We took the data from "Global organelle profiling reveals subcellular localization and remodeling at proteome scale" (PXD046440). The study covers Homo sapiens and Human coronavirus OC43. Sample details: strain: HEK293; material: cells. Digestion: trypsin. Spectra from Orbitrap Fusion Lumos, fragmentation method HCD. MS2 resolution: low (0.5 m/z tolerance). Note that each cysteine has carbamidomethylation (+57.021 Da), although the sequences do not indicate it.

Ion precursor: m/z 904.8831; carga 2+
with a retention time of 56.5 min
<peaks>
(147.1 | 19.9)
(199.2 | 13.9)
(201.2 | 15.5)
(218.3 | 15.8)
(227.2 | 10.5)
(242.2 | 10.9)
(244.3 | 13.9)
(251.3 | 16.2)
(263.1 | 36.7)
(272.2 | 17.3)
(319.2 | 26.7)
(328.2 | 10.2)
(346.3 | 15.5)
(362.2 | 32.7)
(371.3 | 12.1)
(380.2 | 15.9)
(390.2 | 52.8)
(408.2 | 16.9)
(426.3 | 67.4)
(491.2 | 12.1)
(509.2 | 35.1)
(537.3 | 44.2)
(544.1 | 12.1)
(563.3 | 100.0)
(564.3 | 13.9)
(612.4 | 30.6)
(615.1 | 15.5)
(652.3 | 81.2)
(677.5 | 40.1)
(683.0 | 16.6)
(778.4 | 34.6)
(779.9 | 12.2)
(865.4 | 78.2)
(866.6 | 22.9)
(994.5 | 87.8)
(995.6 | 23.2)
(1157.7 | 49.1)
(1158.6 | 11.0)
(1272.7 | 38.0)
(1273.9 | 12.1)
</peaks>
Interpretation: [-17.0265]-QDYFDYESTNPFTAK
ID confidence: 99%
Mods: cyclisation to pyroglutamate on the N-terminus
Elemental formula: C83H109N17O29
Theoretical neutral mass: 1807.7577 Da
Precursor error: -3.4 ppm
Explained intensity: 71%
Cleavages seen: 12 of 14
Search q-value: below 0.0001
Order taken from the database: Q1-D2, P11-F12
Labelled peaks:
<peaks>
(147.1 | 19.9) [y1]
(199.2 | 13.9) [a2]
(201.2 | 15.5) [y2-NH3]
(218.3 | 15.8) [y2]
(227.2 | 10.5) [b2]
(242.2 | 10.9) [?]
(244.3 | 13.9) [?]
(251.3 | 16.2) [?]
(263.1 | 36.7) [?]
(272.2 | 17.3) [?]
(319.2 | 26.7) [y3]
(328.2 | 10.2) [?]
(346.3 | 15.5) [?]
(362.2 | 32.7) [a3]
(371.3 | 12.1) [?]
(380.2 | 15.9) [?]
(390.2 | 52.8) [b3]
(408.2 | 16.9) [?]
(426.3 | 67.4) [?]
(491.2 | 12.1) [?]
(509.2 | 35.1) [a4]
(537.3 | 44.2) [b4]
(544.1 | 12.1) [?]
(563.3 | 100.0) [y5]
(564.3 | 13.9) [y5 13C]
(612.4 | 30.6) [?]
(615.1 | 15.5) [?]
(652.3 | 81.2) [b5]
(677.5 | 40.1) [y6]
(683.0 | 16.6) [?]
(778.4 | 34.6) [y7]
(779.9 | 12.2) [?]
(865.4 | 78.2) [y8]
(866.6 | 22.9) [y8 13C]
(994.5 | 87.8) [y9]
(995.6 | 23.2) [y9 13C]
(1157.7 | 49.1) [y10]
(1158.6 | 11.0) [y10 13C]
(1272.7 | 38.0) [y11]
(1273.9 | 12.1) [?]
</peaks>